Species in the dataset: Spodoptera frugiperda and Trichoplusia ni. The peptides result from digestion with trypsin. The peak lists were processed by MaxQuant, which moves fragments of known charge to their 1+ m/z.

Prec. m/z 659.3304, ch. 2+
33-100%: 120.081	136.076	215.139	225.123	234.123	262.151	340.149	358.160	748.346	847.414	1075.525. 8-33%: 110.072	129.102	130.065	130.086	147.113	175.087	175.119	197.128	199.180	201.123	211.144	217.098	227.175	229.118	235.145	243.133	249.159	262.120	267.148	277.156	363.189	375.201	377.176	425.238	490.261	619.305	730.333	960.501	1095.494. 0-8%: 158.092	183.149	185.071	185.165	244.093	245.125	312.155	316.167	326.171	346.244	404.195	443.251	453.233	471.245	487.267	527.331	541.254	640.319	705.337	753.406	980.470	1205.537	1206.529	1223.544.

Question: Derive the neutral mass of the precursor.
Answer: 1316.646 Da. Working: subtract the proton mass 1.00728 from the m/z, then multiply by 2.

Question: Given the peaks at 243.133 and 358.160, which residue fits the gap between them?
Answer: Spacing 115.027 -> aspartate (D), residue mass 115.027.

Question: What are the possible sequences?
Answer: {"ELDIVEELDSR": "99%"}

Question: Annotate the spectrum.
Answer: 158.092 [y1-NH3]; 175.119 [y1]; 201.123 [int LD-CO]; 215.139 [a2]; 225.123 [b2-H2O]; 229.118 [int LD]; 243.133 [b2]; 245.125 [y2-NH3]; 262.151 [y2]; 340.149 [b3-H2O]; 358.160 [b3]; 377.176 [y3]; 443.251 [a4]; 453.233 [b4-H2O]; 471.245 [b4]; 490.261 [y4]; 619.305 [y5]; 730.333 [y6-H2O]; 748.346 [y6]; 847.414 [y7]; 960.501 [y8]; 1075.525 [y9]

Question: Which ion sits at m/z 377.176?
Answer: Peak m/z 377.176 -> y3: the last 3 residues (DSR), charge 1+.

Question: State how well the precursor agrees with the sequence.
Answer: The m/z calculates to 659.3303, so the error is +0.2 ppm.

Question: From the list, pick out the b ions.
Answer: b2, b3 and b4.

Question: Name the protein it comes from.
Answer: phosphatidate phosphatase (LOC118271232, A0A9R0DXL6, Spodoptera frugiperda), residues 668 to 678 (not unique: other genes encoding it, 1).